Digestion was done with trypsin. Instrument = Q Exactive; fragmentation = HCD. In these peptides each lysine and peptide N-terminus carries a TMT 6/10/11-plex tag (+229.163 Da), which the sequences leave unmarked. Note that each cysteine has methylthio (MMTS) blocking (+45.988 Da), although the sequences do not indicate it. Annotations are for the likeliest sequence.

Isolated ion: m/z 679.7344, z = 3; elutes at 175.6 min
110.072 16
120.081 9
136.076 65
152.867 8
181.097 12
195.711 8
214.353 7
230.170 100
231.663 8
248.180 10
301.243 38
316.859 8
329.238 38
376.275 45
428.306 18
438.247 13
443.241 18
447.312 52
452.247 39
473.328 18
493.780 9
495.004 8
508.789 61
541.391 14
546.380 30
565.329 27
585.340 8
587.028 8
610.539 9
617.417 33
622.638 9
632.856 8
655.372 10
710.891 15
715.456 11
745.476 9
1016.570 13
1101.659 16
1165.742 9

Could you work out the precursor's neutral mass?
From (m/z − 1.00728) × 3 we get 2036.181 Da.

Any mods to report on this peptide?
No, none.

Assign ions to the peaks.
y1: 376.275
y2: 447.312
y3: 546.380
y4: 617.417
y5: 745.476
b7 2+: 452.247
b8: 1016.570
b8 2+: 508.789
b9 2+: 565.329
b11 2+: 710.891
b7-H2O 2+: 443.241
Y immonium: 136.076
whole tag: 230.170

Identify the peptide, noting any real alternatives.
RGSNATSLLYQAVAK, 0.99

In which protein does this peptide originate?
Cytochrome b-c1 complex subunit 2, mitochondrial (A0A5F9DAK0), residues 301 to 315 (shared; other genes: 2).